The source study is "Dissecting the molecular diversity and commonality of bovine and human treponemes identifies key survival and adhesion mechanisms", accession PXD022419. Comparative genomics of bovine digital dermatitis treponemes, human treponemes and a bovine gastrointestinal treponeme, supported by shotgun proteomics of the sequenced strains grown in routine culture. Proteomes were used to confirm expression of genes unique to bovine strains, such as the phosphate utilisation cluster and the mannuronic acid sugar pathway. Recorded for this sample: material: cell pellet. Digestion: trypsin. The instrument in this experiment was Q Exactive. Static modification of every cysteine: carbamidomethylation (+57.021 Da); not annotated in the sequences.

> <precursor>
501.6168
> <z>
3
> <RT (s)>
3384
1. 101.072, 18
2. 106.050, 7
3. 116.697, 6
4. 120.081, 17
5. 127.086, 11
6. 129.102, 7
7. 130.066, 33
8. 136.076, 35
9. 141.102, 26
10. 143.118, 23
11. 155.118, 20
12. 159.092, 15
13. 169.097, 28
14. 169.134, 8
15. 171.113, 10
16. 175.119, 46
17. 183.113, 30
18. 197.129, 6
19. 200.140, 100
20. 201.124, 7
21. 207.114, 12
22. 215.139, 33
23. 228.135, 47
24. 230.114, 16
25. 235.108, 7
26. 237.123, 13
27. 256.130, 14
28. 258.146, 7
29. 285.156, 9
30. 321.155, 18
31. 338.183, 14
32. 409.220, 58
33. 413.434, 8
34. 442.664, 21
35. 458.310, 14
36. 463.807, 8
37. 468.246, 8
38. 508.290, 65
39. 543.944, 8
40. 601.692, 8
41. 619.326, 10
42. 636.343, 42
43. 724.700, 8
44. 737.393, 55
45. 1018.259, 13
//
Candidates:
  NLGLSPALTQVAYR - very high
Theoretical neutral mass: 1501.8253 Da
Precursor mass error: +2.2 ppm
Share of listed intensity explained: 77%
Cleavages seen: 8 of 13
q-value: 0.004
Measured neutral mass: 1501.829 Da
Peptide ends: one end was not made by the enzyme
Fragment assignments: 175.12 (y1); 338.18 (y2); 409.22 (y3); 508.29 (y4); 636.34 (y5); 737.39 (y6); 228.14 (b2); 285.16 (b3); 321.16 (y2-NH3); 619.33 (y5-NH3); 468.25 (b5-NH3); 200.14 (a2); 141.10 (PA-CO internal); 143.12 (LG-CO internal); 169.10 (PA internal); 171.11 (LG internal); 183.11 (LS-H2O internal); 197.13 (LT-H2O internal); 201.12 (LS internal); 207.11 (AY-CO internal); 215.14 (LT internal); 230.11 (TQ internal); 235.11 (AY internal); 256.13 (SPA internal); 258.15 (GLS internal); 101.07 (imm. Q); 136.08 (imm. Y)